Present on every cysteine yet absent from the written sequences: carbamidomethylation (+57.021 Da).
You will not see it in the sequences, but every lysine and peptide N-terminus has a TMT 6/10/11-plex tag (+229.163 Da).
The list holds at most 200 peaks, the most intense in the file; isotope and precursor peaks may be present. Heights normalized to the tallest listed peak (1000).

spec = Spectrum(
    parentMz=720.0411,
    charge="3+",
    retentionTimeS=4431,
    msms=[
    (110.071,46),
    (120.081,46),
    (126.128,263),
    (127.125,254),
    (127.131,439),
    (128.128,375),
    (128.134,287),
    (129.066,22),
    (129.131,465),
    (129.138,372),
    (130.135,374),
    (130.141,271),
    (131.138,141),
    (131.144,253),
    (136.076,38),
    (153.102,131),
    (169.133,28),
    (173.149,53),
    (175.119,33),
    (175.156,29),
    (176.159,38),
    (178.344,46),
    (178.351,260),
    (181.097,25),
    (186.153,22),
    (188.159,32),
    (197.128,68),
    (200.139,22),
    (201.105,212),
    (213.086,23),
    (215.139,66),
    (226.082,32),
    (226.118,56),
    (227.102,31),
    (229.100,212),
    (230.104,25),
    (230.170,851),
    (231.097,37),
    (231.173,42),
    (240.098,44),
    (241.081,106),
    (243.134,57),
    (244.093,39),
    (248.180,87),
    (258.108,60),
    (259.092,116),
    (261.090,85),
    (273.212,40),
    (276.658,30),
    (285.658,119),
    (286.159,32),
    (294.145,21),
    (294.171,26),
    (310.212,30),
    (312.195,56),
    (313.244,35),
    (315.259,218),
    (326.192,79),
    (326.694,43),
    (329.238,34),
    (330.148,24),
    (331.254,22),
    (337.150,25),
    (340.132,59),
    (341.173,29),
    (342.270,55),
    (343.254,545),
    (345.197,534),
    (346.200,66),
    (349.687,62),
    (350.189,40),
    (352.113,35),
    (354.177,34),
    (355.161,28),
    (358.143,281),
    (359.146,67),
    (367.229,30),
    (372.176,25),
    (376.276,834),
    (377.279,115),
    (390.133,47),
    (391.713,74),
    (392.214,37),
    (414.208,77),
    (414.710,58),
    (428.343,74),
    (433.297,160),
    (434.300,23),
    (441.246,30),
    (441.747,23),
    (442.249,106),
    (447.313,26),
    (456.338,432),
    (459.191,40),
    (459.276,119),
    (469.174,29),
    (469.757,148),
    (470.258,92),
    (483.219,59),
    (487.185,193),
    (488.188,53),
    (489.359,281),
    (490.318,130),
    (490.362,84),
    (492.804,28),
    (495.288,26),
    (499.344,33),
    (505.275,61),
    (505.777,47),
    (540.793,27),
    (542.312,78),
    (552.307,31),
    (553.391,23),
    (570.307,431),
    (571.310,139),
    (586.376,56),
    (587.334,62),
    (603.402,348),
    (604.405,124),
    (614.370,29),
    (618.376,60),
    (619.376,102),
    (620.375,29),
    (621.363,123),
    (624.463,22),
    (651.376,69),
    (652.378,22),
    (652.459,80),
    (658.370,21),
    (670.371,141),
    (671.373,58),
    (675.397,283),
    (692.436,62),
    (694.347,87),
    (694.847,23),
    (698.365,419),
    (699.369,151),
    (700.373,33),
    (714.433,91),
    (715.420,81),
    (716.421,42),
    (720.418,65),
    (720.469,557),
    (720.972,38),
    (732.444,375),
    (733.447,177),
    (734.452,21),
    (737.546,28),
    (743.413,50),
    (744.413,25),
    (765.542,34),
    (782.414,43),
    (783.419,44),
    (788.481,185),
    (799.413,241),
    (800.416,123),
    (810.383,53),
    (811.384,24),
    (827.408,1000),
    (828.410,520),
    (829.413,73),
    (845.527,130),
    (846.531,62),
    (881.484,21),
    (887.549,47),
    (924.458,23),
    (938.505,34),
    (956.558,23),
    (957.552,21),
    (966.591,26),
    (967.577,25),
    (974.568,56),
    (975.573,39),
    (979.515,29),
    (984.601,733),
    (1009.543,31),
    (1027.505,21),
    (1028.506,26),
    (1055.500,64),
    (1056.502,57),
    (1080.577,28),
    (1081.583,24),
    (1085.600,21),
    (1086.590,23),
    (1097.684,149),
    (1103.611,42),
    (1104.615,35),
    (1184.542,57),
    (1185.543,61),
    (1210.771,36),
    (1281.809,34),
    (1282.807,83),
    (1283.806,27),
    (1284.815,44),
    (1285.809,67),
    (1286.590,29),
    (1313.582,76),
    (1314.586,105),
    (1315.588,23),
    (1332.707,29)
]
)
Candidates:
1. DPQQEPMEEIENLK, probability 0.99
Modified residues: only the fixed ones; Formula: C87[13C]8H154N20[15N]2O32S; Precursor mass error: -0.7 ppm; Bond coverage: 13 of 13; From protein: Pericentriolar material 1 protein (PCM1, Q15154); Species: Homo sapiens; Measured neutral mass: 2157.101 Da; Residues whose order the peaks leave open: none
What each peak is:
reporter 126.128
reporter 127.125
reporter 127.131
reporter 128.128
reporter 128.134
reporter 129.131
reporter 129.138
reporter 130.135
reporter 130.141
reporter 131.138
reporter 131.144
cleaved tag 230.170
cleaved tag iso1 231.173
internal-QEP-H2O 337.150
internal-EPM-H2O 340.132
b1 345.197
b1 iso1 346.200
internal-PQQ 354.177
internal-QEP 355.161
internal-EPM 358.143
internal-EPM iso1 359.146
internal-EEI 372.176
y1 376.276
y1 iso1 377.279
internal-MEE 390.133
b2 442.249
internal-IENL 470.258
internal-PQQE 483.219
internal-EPME 487.185
internal-EPME iso1 488.188
y2 489.359
y2 iso1 490.362
a3 542.312
y7^2 552.307
b3 570.307
b3 iso1 571.310
y3-NH3 586.376
y3 603.402
y3 iso1 604.405
a4 670.371
a4 iso1 671.373
b4 698.365
b4 iso1 699.369
b4 iso2 700.373
y4-H2O 714.433
y4-NH3 715.420
y4-NH3 iso1 716.421
y4 732.444
y4 iso1 733.447
y4 iso2 734.452
a5 799.413
a5 iso1 800.416
b5-NH3 810.383
b5-NH3 iso1 811.384
b5 827.408
b5 iso1 828.410
b5 iso2 829.413
y5 845.527
y5 iso1 846.531
b6 924.458
y6-H2O 956.558
y6 974.568
y6 iso1 975.573
a7 1027.505
a7 iso1 1028.506
b7 1055.500
b7 iso1 1056.502
y7-H2O 1085.600
y7-NH3 1086.590
y7 1103.611
y7 iso1 1104.615
b8 1184.542
b8 iso1 1185.543
b9 1313.582
b9 iso1 1314.586
b9 iso2 1315.588

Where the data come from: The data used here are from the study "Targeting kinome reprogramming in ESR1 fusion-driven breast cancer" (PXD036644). Species in the dataset: Homo sapiens and Mus musculus. Cryo-pulverized tumors lysed in 8M urea, LysC/trypsin digested, TMT11 labelled, high-pH RP fractionated (96 to 25 fractions); Fe-NTA phosphopeptide enrichment; Easy-nLC 1200 with Orbitrap Fusion Lumos, HCD. Sample details: material: patient-derived xenograft tumor; clinical group: ER-positive breast cancer; fraction: 05. The digestion used trypsin. Fragmentation method: HCD.